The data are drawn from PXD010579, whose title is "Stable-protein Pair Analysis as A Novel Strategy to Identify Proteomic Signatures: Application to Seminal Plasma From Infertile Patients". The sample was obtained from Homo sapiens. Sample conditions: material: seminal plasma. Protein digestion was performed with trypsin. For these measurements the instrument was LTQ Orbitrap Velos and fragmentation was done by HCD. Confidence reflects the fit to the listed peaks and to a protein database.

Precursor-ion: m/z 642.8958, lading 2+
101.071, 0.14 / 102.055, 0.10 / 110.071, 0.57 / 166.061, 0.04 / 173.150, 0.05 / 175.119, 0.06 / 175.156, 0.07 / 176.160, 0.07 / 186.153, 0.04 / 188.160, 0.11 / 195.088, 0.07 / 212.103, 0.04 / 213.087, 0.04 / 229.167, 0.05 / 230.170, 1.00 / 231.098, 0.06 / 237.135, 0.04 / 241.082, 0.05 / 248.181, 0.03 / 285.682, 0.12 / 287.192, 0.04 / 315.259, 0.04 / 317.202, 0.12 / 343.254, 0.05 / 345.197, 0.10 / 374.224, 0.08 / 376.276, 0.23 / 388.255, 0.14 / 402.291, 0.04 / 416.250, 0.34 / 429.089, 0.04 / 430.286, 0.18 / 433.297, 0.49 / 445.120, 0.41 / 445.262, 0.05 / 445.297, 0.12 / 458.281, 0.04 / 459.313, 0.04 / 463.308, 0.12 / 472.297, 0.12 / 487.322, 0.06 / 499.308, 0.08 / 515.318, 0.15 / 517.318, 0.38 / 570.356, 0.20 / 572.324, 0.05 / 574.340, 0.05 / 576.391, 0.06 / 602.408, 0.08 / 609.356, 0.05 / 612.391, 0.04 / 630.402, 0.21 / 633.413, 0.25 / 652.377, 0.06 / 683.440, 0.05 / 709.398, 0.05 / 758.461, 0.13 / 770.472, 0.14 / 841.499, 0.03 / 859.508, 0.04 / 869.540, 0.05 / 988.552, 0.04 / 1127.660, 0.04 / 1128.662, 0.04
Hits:
  (+229.16)-WVHGLSK(+229.16) - 0.99
PTMs: a TMT 6/10/11-plex tag on the N-terminus and a TMT 6/10/11-plex tag on K7; Mass error: +1.1 ppm
Fragment matches:
101.071, 0.14 = n/a / 102.055, 0.10 = n/a / 110.071, 0.57 = Imm-H / 166.061, 0.04 = n/a / 173.150, 0.05 = n/a / 175.119, 0.06 = n/a / 175.156, 0.07 = n/a / 176.160, 0.07 = n/a / 186.153, 0.04 = n/a / 188.160, 0.11 = n/a / 195.088, 0.07 = n/a / 212.103, 0.04 = n/a / 213.087, 0.04 = n/a / 229.167, 0.05 = n/a / 230.170, 1.00 = tag ion / 231.098, 0.06 = n/a / 237.135, 0.04 = n/a / 241.082, 0.05 = n/a / 248.181, 0.03 = n/a / 285.682, 0.12 = n/a / 287.192, 0.04 = n/a / 315.259, 0.04 = n/a / 317.202, 0.12 = n/a / 343.254, 0.05 = n/a / 345.197, 0.10 = n/a / 374.224, 0.08 = n/a / 376.276, 0.23 = y_1 / 388.255, 0.14 = a_1 / 402.291, 0.04 = n/a / 416.250, 0.34 = b_1 / 429.089, 0.04 = n/a / 430.286, 0.18 = n/a / 433.297, 0.49 = n/a / 445.120, 0.41 = n/a / 445.262, 0.05 = n/a / 445.297, 0.12 = y_2-H2O / 458.281, 0.04 = n/a / 459.313, 0.04 = n/a / 463.308, 0.12 = y_2 / 472.297, 0.12 = n/a / 487.322, 0.06 = a_2 / 499.308, 0.08 = n/a / 515.318, 0.15 = b_2 / 517.318, 0.38 = n/a / 570.356, 0.20 = n/a / 572.324, 0.05 = n/a / 574.340, 0.05 = n/a / 576.391, 0.06 = y_3 / 602.408, 0.08 = n/a / 609.356, 0.05 = n/a / 612.391, 0.04 = n/a / 630.402, 0.21 = n/a / 633.413, 0.25 = y_4 / 652.377, 0.06 = b_3 / 683.440, 0.05 = n/a / 709.398, 0.05 = b_4 / 758.461, 0.13 = n/a / 770.472, 0.14 = y_5 / 841.499, 0.03 = n/a / 859.508, 0.04 = n/a / 869.540, 0.05 = y_6 / 988.552, 0.04 = n/a / 1127.660, 0.04 = n/a / 1128.662, 0.04 = n/a